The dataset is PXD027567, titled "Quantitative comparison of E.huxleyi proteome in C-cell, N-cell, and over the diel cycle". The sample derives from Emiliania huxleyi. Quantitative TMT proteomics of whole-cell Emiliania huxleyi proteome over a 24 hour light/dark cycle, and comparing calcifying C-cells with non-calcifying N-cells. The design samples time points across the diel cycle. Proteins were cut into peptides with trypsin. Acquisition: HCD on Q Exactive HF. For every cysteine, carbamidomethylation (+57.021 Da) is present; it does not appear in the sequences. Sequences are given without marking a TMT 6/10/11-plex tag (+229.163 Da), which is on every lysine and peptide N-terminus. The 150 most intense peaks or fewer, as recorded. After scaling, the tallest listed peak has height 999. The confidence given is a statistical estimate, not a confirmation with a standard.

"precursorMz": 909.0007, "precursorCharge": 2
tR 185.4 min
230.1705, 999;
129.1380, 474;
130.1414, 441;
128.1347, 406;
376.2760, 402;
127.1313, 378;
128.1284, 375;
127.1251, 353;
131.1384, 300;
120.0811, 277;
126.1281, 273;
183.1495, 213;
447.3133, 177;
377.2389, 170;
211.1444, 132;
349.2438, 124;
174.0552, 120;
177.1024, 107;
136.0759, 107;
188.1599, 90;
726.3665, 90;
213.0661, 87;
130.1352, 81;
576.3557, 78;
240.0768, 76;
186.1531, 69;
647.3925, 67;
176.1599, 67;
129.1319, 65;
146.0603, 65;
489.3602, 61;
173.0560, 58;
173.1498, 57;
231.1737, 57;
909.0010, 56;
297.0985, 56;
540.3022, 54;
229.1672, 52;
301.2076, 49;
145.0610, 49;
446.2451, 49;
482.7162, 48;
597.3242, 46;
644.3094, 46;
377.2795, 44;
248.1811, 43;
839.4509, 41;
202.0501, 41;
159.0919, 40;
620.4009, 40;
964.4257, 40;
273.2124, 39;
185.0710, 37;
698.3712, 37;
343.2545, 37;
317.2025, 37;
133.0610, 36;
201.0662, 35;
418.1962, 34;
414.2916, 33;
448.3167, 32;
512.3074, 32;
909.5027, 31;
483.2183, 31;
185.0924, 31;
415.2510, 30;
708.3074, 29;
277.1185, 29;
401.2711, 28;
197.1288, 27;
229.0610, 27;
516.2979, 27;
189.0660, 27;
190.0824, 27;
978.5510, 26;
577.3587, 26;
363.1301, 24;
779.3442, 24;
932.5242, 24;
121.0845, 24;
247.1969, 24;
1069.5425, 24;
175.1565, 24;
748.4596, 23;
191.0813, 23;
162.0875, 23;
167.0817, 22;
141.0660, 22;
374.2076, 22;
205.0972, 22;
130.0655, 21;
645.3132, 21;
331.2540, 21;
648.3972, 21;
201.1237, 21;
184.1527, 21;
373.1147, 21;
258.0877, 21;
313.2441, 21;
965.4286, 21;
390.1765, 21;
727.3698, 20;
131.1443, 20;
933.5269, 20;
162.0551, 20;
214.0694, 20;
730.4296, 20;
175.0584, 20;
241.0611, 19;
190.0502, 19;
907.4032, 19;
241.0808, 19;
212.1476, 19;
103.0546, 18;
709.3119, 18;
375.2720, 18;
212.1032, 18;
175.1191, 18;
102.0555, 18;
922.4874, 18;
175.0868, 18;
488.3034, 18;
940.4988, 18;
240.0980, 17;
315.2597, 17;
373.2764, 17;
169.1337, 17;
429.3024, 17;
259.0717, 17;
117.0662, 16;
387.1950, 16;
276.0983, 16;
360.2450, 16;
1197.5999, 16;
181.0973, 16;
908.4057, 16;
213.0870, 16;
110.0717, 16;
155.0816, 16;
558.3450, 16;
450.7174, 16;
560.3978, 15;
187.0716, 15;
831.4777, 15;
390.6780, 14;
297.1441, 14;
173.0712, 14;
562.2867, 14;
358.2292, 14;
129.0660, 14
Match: FYGELTEQMIK
Estimated probability: 99%
Modified residues: only the fixed ones; Monoisotopic mass: 1815.9847 Da; Share of listed intensity explained: 61%; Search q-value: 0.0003; Source protein: Phosphoribulokinase, chloroplastic (EMIHUDRAFT_432636, R1E1E6); Protein positions: 332-342; Stretches of unproven order: none
Peak annotations: 102.06 -> imm E, 120.08 -> imm F, 121.08 -> imm F 13C, 126.13 -> reporter, 127.13 -> reporter, 127.13 -> reporter, 128.13 -> reporter, 128.13 -> reporter, 129.13 -> reporter, 129.14 -> reporter, 130.14 -> reporter, 130.14 -> reporter, 131.14 -> reporter, 131.14 -> reporter, 136.08 -> imm Y, 230.17 -> cleaved tag, 231.17 -> cleaved tag 13C, 349.24 -> a1, 376.28 -> y1, 377.24 -> b1, 377.28 -> y1 13C, 489.36 -> y2, 512.31 -> a2, 540.30 -> b2, 597.32 -> b3, 620.40 -> y3, 698.37 -> a4, 726.37 -> b4, 727.37 -> b4 13C, 748.46 -> y4, 839.45 -> b5, 909.00 -> precursor^2+, 909.50 -> precursor^2+ 13C, 922.49 -> b6-18, 940.50 -> b6, 978.55 -> y6, 1069.54 -> b7, 1197.60 -> b8